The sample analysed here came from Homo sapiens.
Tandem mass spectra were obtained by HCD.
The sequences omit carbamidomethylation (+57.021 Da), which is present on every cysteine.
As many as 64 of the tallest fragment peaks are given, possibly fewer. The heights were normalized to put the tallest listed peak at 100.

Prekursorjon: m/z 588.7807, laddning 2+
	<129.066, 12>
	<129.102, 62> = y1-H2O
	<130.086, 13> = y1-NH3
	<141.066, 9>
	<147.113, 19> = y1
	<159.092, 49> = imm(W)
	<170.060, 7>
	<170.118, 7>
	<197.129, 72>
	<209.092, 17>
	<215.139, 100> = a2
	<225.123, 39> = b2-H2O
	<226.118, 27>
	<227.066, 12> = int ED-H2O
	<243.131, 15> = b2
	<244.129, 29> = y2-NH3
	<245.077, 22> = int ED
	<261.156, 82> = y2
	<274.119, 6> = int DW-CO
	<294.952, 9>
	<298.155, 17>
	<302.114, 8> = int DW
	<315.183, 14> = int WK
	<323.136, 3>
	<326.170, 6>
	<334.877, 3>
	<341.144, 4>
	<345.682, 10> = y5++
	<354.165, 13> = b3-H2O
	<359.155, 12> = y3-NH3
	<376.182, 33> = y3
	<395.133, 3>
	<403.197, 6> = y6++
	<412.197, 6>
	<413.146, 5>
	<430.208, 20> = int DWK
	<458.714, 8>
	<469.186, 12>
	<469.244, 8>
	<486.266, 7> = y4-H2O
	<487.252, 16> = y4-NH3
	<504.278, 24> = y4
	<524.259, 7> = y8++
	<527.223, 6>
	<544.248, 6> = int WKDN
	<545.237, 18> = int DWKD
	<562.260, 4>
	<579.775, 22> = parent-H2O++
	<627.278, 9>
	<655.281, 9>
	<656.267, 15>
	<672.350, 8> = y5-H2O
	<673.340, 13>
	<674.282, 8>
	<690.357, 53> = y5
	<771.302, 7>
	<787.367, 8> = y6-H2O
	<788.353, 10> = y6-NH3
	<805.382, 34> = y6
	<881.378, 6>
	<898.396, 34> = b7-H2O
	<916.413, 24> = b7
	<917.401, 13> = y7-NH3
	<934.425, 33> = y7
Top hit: ELEDWKDNK [99%]
Modifications: none | Calculated monoisotopic mass: 1175.5459 Da | Mass error: +0.8 ppm